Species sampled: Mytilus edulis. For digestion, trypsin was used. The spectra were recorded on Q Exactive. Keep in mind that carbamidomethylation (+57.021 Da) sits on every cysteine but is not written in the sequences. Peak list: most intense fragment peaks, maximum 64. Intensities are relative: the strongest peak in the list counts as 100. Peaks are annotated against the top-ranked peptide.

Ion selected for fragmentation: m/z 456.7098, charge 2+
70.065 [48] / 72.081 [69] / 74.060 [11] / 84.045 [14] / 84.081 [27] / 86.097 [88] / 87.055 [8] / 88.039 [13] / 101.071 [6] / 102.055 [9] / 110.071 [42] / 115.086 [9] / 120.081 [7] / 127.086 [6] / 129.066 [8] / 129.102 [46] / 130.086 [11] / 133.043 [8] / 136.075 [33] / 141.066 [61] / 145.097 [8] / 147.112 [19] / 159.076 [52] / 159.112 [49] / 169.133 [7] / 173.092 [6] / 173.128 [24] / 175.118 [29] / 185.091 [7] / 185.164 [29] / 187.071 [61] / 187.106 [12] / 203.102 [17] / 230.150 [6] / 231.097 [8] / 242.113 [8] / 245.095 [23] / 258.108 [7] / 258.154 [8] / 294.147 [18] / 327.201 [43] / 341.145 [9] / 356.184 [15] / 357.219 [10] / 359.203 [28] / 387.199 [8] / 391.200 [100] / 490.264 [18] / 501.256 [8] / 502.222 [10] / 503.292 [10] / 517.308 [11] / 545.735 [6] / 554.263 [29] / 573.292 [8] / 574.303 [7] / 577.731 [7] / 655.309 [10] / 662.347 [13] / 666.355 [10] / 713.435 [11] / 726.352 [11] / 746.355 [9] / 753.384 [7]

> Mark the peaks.
70.065 [immonium P], 74.060 [immonium T], 84.081 [immonium K-NH3], 88.039 [immonium D], 129.102 [y1-H2O], 130.086 [y1-NH3], 136.075 [immonium Y], 147.112 [y1], 159.076 [a2], 187.071 [b2], 230.150 [y2-CH4SO], 258.108 [b3], 294.147 [y2], 327.201 [y3-CH4SO], 341.145 [b4-H2O], 391.200 [y3], 490.264 [y4-CH4SO], 554.263 [y4], 655.309 [y5], 662.347 [y6-CH4SO], 726.352 [y6]

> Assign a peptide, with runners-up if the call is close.
ADATYPM[Oxidation]K, secure, 99%

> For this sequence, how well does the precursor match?
Expected m/z 456.7102; deviation -0.9 ppm.

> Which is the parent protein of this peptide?
Dolichyl-diphosphooligosaccharide--protein glycosyltransferase subunit STT3A (MEDL_68495, A0A8S3VH14), residues 844 to 851.

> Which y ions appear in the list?
y1, y2, y3, y4, y5 and y6.